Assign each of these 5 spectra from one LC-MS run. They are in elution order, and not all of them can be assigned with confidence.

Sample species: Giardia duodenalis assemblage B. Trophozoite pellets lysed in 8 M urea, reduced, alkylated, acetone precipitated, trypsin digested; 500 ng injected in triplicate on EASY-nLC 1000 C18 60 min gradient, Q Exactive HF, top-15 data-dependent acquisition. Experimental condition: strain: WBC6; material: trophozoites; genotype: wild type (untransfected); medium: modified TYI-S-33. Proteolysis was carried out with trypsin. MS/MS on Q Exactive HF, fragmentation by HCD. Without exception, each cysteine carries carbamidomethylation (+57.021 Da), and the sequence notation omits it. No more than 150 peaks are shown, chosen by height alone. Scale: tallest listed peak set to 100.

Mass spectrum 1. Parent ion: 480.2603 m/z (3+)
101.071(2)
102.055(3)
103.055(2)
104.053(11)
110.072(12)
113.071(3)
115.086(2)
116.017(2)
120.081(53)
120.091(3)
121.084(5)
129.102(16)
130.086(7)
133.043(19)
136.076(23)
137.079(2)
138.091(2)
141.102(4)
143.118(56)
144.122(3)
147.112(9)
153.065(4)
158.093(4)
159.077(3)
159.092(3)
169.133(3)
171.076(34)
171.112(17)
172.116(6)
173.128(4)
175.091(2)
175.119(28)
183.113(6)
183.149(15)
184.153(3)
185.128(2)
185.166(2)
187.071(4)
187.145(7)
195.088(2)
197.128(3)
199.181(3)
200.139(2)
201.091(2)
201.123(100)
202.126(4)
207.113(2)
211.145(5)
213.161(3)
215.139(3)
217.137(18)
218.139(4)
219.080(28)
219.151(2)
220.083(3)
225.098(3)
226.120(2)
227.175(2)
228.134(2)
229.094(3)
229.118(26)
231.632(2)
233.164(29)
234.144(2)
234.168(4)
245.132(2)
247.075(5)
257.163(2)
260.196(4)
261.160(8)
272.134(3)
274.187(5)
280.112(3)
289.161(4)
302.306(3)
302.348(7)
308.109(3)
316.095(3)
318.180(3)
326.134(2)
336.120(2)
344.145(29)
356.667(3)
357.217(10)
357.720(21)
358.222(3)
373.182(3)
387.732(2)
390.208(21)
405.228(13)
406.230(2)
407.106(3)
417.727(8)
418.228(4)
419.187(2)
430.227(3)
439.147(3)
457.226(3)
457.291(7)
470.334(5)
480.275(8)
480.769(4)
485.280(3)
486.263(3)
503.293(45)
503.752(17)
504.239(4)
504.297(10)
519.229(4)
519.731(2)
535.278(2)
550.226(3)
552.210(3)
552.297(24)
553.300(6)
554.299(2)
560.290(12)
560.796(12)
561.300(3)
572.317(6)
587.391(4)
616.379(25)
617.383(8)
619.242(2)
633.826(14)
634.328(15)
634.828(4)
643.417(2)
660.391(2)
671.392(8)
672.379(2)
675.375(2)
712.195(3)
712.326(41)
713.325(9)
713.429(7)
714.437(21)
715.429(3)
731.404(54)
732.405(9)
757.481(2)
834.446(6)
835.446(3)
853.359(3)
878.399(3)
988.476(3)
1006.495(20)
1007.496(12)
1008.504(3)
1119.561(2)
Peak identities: y1 +K = 147.112; y4 +RGP = 457.291; y5 +D = 572.317; y6 +V = 671.392; y7 +Y = 834.446; y7++ = 417.727; y9 +GD = 1006.495; y9++ = 503.752; y10++ +L = 560.290; y11++ +F = 633.826; b2 +AV = 171.112; b3 +F = 318.180; y1-H2O = 129.102; y1-NH3 = 130.086; y9-H2O = 988.476; a2 = 143.118; int(GDY) = 336.120; imm(F) = 120.081; imm(Y) = 136.076; imm(F) iso1 = 121.084; imm(Y) iso1 = 137.079; a2 iso1 = 144.122; y7++ iso1 = 418.228; y10++ iso1 = 560.796; y10++ iso2 = 561.300; y11++ iso1 = 634.328; y11++ iso2 = 634.828; y7 iso1 = 835.446; y9 iso1 = 1007.496; y9 iso2 = 1008.504
Proposed peptide: AVFLGDYVDRGPK as its M+2 isotope
Certainty: confident, 99%
Molecular formula: C66H101N17O19
Theoretical neutral mass: 1435.7460 Da
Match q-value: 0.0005

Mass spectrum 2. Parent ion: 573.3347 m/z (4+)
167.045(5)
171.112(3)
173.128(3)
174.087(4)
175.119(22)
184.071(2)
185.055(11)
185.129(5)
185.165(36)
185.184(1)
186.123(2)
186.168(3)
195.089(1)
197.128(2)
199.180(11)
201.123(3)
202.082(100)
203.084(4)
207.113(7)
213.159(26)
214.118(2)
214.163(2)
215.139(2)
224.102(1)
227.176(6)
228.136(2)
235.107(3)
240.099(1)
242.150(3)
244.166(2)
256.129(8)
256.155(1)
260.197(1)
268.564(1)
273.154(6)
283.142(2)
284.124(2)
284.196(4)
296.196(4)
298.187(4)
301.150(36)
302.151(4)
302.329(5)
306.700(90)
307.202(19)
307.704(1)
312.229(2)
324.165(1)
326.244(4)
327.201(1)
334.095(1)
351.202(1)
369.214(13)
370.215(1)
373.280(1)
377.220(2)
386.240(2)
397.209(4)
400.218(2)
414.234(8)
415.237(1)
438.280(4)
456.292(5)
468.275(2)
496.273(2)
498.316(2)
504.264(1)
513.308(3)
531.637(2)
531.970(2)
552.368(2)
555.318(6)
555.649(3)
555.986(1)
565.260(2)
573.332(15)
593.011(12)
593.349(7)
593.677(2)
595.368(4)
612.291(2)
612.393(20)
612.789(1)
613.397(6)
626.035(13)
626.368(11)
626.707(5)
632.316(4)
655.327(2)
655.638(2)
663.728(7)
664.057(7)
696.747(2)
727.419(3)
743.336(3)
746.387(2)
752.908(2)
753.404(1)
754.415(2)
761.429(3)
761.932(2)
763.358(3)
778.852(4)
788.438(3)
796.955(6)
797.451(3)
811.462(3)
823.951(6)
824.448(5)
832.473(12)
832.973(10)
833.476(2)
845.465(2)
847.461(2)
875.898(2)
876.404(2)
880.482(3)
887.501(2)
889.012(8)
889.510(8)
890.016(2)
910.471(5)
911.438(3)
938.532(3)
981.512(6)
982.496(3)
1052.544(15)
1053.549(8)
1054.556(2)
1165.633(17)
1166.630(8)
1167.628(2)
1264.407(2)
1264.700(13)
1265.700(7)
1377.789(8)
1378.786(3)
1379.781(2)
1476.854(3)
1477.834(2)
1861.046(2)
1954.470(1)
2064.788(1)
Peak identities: y1 +R = 175.119; y5 = 612.393; y5++ = 306.700; y6 +D = 727.419; y13++ = 761.429; y14++ +A = 796.955; y14+++ = 531.637; y15++ +A = 832.473; y15+++ = 555.318; y16++ +L = 889.012; y16+++ = 593.011; y17+++ +V = 626.035; y18+++ +I = 663.728; y19+++ +V = 696.747; b2 +SN = 202.082; b3 +V = 301.150; b4 +I = 414.234; b5 +V = 513.308; y4-NH3 = 498.316; y5-NH3 = 595.368; y5-NH3++ = 298.187; y14-NH3++ = 788.438; y15-NH3++ = 823.951; b2-H2O = 184.071; b2-NH3 = 185.055; b3-H2O = 283.142; b3-NH3 = 284.124; b4-NH3 = 397.209; b5-NH3 = 496.273; a2 = 174.087; a3 = 273.154; a4 = 386.240; int(LA) = 185.129; int(VI-CO) = 185.165; int(NV-CO) = 186.123; int(VI) = 213.159; int(NV) = 214.118; int(VLA) = 284.196; int(VIV) = 312.229; int(IVL) = 326.244; int(NVI) = 327.201; int(PALR) = 438.280; int(VI-CO) iso1 = 186.168; b2 iso1 = 203.084; int(VI) iso1 = 214.163; b3 iso1 = 302.151; y5++ iso1 = 307.202; y5++ iso2 = 307.704; b4 iso1 = 415.237; y14+++ iso1 = 531.970; y15+++ iso1 = 555.649; y15+++ iso2 = 555.986; y16+++ iso1 = 593.349; y16+++ iso2 = 593.677; y5 iso1 = 613.397; y17+++ iso1 = 626.368; y17+++ iso2 = 626.707; y18+++ iso1 = 664.057; y13++ iso1 = 761.932; y14++ iso1 = 797.451; y15-NH3++ iso1 = 824.448; y15++ iso1 = 832.973; y15++ iso2 = 833.476; y16++ iso1 = 889.510; y16++ iso2 = 890.016
Proposed peptide: SNVIVLAATNRPNVIDPALRR as its M+1 isotope
Certainty: confident, 99%
Molecular formula: C99H173N33O29
Theoretical neutral mass: 2288.3077 Da
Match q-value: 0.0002

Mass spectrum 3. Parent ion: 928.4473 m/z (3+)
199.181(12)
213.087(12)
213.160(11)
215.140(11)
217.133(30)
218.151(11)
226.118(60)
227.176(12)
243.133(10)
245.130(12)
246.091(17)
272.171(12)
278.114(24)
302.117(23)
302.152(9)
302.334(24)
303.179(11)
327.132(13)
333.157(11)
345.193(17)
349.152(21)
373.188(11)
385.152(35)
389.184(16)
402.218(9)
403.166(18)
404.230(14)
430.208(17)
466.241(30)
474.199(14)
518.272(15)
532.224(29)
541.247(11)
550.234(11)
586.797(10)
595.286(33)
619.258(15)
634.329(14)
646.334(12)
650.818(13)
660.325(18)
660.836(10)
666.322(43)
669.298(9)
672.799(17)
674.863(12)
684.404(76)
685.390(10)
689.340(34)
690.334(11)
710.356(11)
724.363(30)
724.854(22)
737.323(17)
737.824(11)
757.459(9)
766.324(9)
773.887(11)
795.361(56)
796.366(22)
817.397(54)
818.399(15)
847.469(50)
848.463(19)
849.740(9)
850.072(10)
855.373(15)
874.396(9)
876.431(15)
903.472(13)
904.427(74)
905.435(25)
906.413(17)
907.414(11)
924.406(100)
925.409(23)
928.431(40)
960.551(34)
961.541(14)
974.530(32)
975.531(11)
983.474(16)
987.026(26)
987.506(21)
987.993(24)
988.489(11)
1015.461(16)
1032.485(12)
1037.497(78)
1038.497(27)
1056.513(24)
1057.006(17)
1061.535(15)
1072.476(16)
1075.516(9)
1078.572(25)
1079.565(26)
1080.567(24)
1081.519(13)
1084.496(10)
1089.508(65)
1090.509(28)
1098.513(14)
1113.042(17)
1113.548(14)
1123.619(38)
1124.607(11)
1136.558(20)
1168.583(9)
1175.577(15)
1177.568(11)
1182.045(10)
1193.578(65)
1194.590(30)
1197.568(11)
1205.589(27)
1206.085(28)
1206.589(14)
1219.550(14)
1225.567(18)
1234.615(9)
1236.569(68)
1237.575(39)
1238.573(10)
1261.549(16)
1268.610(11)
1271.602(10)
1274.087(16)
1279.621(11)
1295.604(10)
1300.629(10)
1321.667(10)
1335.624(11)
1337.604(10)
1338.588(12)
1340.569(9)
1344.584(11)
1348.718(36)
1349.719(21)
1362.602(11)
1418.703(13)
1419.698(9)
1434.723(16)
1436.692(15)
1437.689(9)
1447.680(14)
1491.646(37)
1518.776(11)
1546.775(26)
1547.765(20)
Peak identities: y2 +AK = 218.151; y3 +W = 404.230; y4 +N = 518.272; y6 +GN = 689.340; y8 +GA = 817.397; y9 +S = 904.427; y10 +Q = 1032.485; y11 +G = 1089.508; y12 +F = 1236.569; y13 +V = 1335.624; y19++ = 1056.513; y20++ +I = 1113.042; y22++ +GQ = 1205.589; b3 +AGP = 226.118; b4 +F = 373.188; b5 +G = 430.208; b9 = 974.530; b12 +PDN = 1300.629; b12++ = 650.818; b13++ +F = 724.363; b14 +V = 1546.775; b14++ = 773.887; b18++ = 983.474; y10-NH3 = 1015.461; y11-NH3 = 1072.476; y12-NH3 = 1219.550; b6-NH3 = 541.247; b11-H2O = 1168.583; b24-H2O++ = 1274.087; a4 = 345.193; a14 = 1518.776; int(GPF) = 302.152; int(PDN) = 327.132; int(FGQ) = 333.157; int(PDNF) = 474.199; y8 iso1 = 818.399; y9 iso1 = 905.435; b9 iso1 = 975.531; y19++ iso1 = 1057.006; y11 iso1 = 1090.509; y20++ iso1 = 1113.548; y22++ iso1 = 1206.085; y22++ iso2 = 1206.589; y12 iso1 = 1237.575; y12 iso2 = 1238.573
Proposed peptide: AGPFGQIFRPDNFVFGQSGAGNNWAK as its M+1 isotope
Certainty: likely, 75%
Other candidates: AGPFGQ[Deamidated]IFRPDNFVFGQSGAGNNWAK [unlikely, 10%]; none of these [unlikely, 15%]

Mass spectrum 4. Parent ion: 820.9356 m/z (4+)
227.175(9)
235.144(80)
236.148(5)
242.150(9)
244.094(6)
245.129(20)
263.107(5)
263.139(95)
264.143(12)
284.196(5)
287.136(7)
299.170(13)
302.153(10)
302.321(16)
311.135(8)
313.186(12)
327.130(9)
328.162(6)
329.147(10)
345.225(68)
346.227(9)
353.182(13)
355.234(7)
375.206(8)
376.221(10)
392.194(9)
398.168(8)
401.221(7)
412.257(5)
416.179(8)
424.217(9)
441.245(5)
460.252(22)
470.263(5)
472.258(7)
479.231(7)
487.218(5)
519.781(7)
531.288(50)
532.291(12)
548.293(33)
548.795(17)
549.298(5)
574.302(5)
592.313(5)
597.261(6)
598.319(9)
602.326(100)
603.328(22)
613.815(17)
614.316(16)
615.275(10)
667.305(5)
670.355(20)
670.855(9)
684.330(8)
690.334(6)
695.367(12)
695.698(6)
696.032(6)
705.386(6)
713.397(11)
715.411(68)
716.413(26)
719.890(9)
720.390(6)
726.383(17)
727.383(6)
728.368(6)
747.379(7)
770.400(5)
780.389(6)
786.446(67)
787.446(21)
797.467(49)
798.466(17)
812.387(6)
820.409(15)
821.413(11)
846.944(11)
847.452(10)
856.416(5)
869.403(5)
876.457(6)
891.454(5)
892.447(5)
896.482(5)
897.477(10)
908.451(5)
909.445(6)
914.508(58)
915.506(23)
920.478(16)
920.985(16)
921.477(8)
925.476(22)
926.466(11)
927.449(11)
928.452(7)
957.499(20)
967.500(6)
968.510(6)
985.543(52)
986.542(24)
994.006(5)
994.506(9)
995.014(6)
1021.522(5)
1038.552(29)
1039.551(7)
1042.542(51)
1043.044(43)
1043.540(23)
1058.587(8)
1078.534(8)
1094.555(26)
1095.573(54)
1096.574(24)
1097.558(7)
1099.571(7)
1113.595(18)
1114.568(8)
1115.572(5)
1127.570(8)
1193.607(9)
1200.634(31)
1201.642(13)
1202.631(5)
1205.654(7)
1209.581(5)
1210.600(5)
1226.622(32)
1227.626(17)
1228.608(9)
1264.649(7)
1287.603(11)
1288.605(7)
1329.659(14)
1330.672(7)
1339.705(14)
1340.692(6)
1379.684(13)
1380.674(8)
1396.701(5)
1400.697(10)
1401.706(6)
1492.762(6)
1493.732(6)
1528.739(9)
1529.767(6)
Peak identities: y3 +GLR = 345.225; y4 +D = 460.252; y5 +A = 531.288; y6 +A = 602.326; y7 +L = 715.411; y8 +A = 786.446; y9 +Q = 914.508; y10 +A = 985.543; y11 +Q = 1113.595; y12 +S = 1200.634; y14 +AE = 1400.697; b2 +LI = 227.175; b3 +Q = 355.234; b4 +D = 470.263; b5 +Q = 598.319; b6 +Q = 726.383; b8 +AQ = 925.476; b9 +I = 1038.552; b10 +G = 1095.573; b11 +M = 1226.622; b12 +L = 1339.705; y9-NH3 = 897.477; y10-NH3 = 968.510; y11-H2O++ = 548.293; y12-NH3++ = 592.313; y18-H2O++ = 876.457; b7-NH3 = 780.389; b8-NH3 = 908.451; b9-NH3 = 1021.522; b11-NH3 = 1209.581; int(IQ) = 242.150; int(QD) = 244.094; int(LVA) = 284.196; int(SQA) = 287.136; int(QIG) = 299.170; int(IGM) = 302.153; int(AQI) = 313.186; int(QQA) = 328.162; int(GAAE) = 329.147; int(GMLV) = 401.221; int(LVAQ) = 412.257; int(AESQ) = 416.179; int(QAQI) = 441.245; y3 iso1 = 346.227; y5 iso1 = 532.291; y11-H2O++ iso1 = 548.795; y11-H2O++ iso2 = 549.298; y6 iso1 = 603.328; y7 iso1 = 716.413; b6 iso1 = 727.383; y8 iso1 = 787.446; y9 iso1 = 915.506; y10 iso1 = 986.542; b9 iso1 = 1039.551; b10 iso1 = 1096.574; y12 iso1 = 1201.642; b11 iso1 = 1227.626; y14 iso1 = 1401.706
Proposed peptide: LIQDQQAQIGMLVAQLGAAESQAQALAADGLR as its M+2 isotope
Certainty: confident, 98%
Molecular formula: C139H236N42O47S
Theoretical neutral mass: 3277.7089 Da
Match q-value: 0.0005

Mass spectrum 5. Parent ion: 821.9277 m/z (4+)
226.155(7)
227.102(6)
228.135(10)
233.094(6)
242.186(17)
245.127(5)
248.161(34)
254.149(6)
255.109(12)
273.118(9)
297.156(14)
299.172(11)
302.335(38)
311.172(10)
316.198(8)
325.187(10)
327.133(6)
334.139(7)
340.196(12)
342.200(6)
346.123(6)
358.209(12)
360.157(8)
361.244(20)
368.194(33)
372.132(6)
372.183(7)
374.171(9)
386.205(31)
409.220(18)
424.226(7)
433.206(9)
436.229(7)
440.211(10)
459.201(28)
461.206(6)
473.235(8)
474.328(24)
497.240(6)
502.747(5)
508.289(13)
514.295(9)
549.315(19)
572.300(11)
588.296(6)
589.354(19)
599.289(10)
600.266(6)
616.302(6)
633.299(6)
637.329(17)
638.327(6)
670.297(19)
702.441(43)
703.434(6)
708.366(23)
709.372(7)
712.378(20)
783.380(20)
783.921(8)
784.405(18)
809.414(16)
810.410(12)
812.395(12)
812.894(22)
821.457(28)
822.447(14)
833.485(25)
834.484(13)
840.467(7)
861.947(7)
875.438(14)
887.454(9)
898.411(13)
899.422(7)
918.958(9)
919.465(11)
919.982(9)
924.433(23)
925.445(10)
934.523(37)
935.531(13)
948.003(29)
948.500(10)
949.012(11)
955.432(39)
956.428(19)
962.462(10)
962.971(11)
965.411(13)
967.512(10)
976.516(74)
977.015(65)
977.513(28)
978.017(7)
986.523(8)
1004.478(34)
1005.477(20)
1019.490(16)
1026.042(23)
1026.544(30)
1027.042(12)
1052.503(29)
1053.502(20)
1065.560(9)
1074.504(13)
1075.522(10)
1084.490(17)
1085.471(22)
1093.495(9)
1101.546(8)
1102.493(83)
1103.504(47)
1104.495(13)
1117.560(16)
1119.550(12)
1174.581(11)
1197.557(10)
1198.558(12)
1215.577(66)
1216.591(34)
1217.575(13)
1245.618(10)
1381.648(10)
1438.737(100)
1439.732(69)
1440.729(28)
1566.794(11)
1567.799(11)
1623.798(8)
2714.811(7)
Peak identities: y2 +TK = 248.161; y3 +L = 361.244; y4 +I = 474.328; y5 +D = 589.354; y6 +I = 702.441; y7 +M = 833.485; y8 +T = 934.523; b3 +LGQ = 299.172; b4 +C = 459.201; b6 +PN = 670.297; b7 +I = 783.380; b8 +D = 898.411; b9 +G = 955.432; b10 +F = 1102.493; b11 +L = 1215.577; b22++ = 1174.581; b10-H2O = 1084.490; b10-NH3 = 1085.471; b11-H2O = 1197.557; b11-NH3 = 1198.558; a10 = 1074.504; int(GGAS) = 273.118; int(PNI) = 325.187; int(IDI) = 342.200; int(MID) = 360.157; int(CPN) = 372.132; int(PEF) = 374.171; int(IDGF) = 433.206; int(PNID) = 440.211; int(TMID) = 461.206; y7 iso1 = 834.484; b8 iso1 = 899.422; y8 iso1 = 935.531; b9 iso1 = 956.428; b10 iso1 = 1103.504; b11 iso1 = 1216.591
Proposed peptide: LGQCPNIDGFLVGGASLKPEFM[Oxidation]TMIDILTK as its M+3 isotope
Certainty: confident, 98%
Molecular formula: C146H237N35O44S3
Theoretical neutral mass: 3280.6546 Da
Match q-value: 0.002